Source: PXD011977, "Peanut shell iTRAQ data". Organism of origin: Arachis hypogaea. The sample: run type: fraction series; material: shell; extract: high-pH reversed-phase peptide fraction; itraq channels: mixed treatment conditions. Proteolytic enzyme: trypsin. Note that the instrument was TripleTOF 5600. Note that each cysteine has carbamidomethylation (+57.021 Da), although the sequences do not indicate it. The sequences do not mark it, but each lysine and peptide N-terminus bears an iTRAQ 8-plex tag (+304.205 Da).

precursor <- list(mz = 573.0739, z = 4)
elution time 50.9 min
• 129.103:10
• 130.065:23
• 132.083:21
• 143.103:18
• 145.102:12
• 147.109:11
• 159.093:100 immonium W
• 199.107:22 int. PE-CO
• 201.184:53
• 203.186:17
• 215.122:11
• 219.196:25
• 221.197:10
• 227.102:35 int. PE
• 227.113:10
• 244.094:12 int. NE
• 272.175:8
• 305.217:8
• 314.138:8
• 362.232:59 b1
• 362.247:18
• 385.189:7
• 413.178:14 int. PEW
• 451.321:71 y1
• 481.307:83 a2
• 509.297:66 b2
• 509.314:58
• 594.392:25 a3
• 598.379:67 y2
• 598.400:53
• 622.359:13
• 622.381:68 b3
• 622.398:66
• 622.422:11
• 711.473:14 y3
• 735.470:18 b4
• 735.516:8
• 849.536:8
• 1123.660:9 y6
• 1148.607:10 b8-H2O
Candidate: GFLINETSPEWLFK, 99%
Calculated mass: 2288.2666 Da; Mass error: -0.1 ppm; Cleavages seen: 8 of 13; Precursor neutral mass: 2288.266 Da; Termini: one end was not made by the enzyme